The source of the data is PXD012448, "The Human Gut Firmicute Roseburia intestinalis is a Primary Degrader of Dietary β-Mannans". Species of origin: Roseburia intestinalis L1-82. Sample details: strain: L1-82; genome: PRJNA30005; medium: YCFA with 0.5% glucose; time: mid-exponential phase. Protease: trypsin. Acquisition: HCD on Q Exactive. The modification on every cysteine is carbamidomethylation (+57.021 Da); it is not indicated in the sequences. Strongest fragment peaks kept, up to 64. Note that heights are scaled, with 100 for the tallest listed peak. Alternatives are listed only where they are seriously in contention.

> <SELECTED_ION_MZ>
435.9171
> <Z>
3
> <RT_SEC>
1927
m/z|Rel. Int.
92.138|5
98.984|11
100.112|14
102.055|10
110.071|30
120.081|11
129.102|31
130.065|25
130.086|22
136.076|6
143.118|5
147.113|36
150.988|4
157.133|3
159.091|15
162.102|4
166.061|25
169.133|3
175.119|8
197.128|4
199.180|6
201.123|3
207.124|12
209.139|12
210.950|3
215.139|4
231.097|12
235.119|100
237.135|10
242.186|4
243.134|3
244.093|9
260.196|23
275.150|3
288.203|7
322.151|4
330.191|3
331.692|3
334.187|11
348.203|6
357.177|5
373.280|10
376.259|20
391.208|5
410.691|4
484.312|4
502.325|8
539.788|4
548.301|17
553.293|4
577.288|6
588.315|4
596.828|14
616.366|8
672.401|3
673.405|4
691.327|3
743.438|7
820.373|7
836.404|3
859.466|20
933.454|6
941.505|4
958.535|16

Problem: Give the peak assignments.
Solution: 147.113 [y1 +K] | 260.196 [y2 +L] | 373.280 [y3 +I] | 502.325 [y4 +E] | 616.366 [y5 +N] | 859.466 [y7 +GW] | 958.535 [y8 +V] | 548.301 [y9 2+ +H] | 596.828 [y10 2+ +P] | 348.203 [b3 +IPH] | 933.454 [b8] | 129.102 [y1-H2O] | 130.086 [y1-NH3] | 242.186 [y2-H2O] | 484.312 [y4-H2O] | 941.505 [y8-NH3] | 539.788 [y9-NH3 2+] | 588.315 [y10-NH3 2+] | 330.191 [b3-H2O] | 334.187 [internal-PHV] | 357.177 [internal-NEI] | 391.208 [internal-PHVG] | 577.288 [internal-PHVGW] | 691.327 [internal-PHVGWN] | 102.055 [E immonium] | 110.071 [H immonium] | 159.091 [W immonium]

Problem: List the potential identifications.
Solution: IPHVGWNEILK (0.99)